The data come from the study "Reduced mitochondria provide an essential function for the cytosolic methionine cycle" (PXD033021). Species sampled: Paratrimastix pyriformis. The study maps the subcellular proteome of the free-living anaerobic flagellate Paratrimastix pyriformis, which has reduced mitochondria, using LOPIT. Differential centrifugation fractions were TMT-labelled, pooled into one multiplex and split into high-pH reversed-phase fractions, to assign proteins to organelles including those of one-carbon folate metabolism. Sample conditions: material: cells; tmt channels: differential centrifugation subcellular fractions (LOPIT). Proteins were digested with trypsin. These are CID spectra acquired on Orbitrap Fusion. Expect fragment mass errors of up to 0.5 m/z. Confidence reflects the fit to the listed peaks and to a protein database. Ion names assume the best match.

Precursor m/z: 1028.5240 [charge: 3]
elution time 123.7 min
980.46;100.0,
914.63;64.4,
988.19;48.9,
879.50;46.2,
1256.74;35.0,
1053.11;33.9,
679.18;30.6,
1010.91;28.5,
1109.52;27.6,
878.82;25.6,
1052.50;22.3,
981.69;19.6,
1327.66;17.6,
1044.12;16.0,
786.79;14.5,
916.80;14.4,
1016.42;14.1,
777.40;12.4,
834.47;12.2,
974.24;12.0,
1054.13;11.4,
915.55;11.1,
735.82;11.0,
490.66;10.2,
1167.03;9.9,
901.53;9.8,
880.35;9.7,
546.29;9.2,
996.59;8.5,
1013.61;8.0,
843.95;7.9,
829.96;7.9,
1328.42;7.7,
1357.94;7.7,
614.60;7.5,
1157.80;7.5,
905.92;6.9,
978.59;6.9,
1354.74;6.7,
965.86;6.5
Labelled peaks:
980.46  y(7)
490.66  y(7)(2+)
1109.52  y(8) +E
1256.74  y(9) +F
1327.66  y(10) +A
1013.61  y(17)(2+)
1157.80  b(8)
679.18  b(10)(2+) +AE
735.82  b(11)(2+) +I
786.79  b(12)(2+) +T
878.82  b(14)(2+) +NA
914.63  b(15)(2+) +A
988.19  b(16)(2+) +F
1052.50  b(17)(2+) +E
1354.74  b(23)(2+)
777.40  b(12)-H2O(2+)
834.47  b(13)-H2O(2+)
Proposed peptide: (+229.16)-AYHEQLSVAEITNAAFEPASM(+15.99)MAK(+229.16), 0.50; (+229.16)-AYHEQLSVAEITNAAFEPASMM(+15.99)AK(+229.16), 0.40
The peaks do not settle the modification site.
Protein match: Tubulin alpha chain (PAPYR_3322, A0ABQ8UMB2) | Position in protein: 281-304 | Species: Paratrimastix pyriformis